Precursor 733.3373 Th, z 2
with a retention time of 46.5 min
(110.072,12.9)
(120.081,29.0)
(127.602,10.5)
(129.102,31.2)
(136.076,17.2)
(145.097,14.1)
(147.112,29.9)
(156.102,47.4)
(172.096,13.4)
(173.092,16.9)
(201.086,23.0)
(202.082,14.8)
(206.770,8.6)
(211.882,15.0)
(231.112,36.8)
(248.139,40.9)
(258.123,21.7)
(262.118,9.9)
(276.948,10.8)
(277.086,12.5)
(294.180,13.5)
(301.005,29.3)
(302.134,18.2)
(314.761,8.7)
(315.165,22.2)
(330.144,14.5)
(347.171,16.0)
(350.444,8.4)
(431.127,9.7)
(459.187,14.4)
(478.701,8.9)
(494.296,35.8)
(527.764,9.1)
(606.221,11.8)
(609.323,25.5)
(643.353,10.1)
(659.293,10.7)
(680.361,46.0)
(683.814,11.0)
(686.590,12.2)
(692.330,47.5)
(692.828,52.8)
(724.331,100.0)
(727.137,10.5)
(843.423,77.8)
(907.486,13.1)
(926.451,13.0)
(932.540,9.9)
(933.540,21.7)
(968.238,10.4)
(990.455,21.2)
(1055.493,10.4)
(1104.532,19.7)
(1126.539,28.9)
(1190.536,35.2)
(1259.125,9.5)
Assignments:
147.112: y1
294.180: y2
494.296: y3
609.323: y4
680.361: y5
843.423: y6
990.455: y7
1190.536: y9
347.171: b3
129.102: y1-H2O
1126.539: y9-CH4SO
258.123: b2-H2O
330.144: b3-NH3
459.187: b4-NH3
606.221: b5-NH3
248.139: a2
724.331: precursor-H2O²⁺
173.092: internal AE-CO
201.086: internal AE
277.086: internal EM[Oxidation]
120.081: Imm-F
136.076: Imm-Y
Possible identities:
- QFAEM[Oxidation]YADK[Lactyl]FK | fairly confident, 90%
PTMs: oxidation on M5 and lactylation on K9
Elemental formula: C67H96N14O21S
Monoisotopic mass: 1464.6595 Da
Precursor error: +0.4 ppm
Bond coverage: 9 of 10
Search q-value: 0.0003

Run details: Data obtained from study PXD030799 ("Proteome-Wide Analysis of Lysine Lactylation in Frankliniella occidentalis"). Taxonomy: Frankliniella sp. BIOUG14947-G11. The sample: material: whole insect; extract: anti-lactyllysine immunoaffinity enrichment. Protein cleavage by trypsin. Which instrument and fragmentation? Q Exactive HF and HCD.